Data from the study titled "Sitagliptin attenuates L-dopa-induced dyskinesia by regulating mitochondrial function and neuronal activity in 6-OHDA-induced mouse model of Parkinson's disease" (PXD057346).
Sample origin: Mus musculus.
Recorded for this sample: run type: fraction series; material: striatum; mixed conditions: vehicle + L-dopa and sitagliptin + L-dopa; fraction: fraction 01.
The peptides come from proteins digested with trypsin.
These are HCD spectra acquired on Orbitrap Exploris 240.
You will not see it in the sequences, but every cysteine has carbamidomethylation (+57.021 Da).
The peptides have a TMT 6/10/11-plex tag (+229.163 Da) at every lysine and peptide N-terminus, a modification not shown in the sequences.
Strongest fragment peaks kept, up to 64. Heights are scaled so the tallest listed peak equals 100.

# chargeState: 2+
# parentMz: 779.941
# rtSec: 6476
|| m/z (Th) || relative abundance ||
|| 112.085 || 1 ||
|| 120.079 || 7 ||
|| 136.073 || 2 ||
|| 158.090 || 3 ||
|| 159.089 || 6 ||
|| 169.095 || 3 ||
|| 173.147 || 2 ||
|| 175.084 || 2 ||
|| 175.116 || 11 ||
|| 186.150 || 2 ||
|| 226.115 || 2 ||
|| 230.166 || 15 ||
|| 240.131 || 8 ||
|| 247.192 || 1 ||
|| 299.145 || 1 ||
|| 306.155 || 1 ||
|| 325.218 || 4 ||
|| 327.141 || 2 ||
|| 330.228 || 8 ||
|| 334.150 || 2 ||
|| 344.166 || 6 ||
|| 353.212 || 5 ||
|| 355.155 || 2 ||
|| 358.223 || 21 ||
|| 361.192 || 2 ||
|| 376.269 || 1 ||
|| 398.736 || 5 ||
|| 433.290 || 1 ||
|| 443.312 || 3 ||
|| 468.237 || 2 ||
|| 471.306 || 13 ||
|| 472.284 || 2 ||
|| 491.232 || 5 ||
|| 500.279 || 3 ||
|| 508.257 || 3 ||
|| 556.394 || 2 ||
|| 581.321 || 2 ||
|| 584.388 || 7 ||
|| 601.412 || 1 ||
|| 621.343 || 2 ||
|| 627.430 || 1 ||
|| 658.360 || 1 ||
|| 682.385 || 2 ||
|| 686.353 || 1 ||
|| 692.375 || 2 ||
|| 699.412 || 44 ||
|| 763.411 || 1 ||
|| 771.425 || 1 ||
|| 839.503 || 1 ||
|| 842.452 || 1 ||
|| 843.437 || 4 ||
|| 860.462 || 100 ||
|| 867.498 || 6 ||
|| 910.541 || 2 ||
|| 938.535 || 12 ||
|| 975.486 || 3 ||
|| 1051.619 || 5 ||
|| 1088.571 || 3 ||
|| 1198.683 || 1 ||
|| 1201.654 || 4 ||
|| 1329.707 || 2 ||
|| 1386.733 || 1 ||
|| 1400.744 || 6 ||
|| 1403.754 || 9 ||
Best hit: QLLDPAAIFWR
Conf.: 0.99
Modifications: only the fixed ones | Elemental formula: C72[13C]4H116N17[15N]O17 | Theoretical neutral mass: 1557.8870 Da | Bond coverage: 10 of 10 | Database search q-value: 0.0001 | Source protein: Olfactory marker protein (Omp, Q64288) | Observed mass: 1557.867 Da | Order taken from the database: none
Assigned peaks:
860.462 y(7)
699.412 b(4)
358.223 b(1)
230.166 tag ion
471.306 b(2)
938.535 b(7)
175.116 y(1)
240.131 int(PAA)
330.228 a(1)
120.079 immonium F
584.388 b(3)
867.498 b(6)
159.089 immonium W
344.166 y(2)-NH3
491.232 y(3)-NH3
1051.619 b(8)
353.212 int(PAAI)
1201.654 y(10)
843.437 y(7)-NH3
1088.571 y(9)
500.279 int(PAAIF)
508.257 y(3)
975.486 y(8)
443.312 a(2)
169.095 int(PA)
158.090 y(1)-NH3
361.192 y(2)
621.343 y(4)
682.385 b(4)-NH3
334.150 int(FW)
355.155 int(DPAA)
910.541 a(7)
556.394 a(3)
692.375 y(5)
306.155 int(FW-CO)
771.425 prec-NH3++
763.411 y(6)
839.503 a(6)
1198.683 b(9)
686.353 int(PAAIFW)
112.085 immonium R-NH3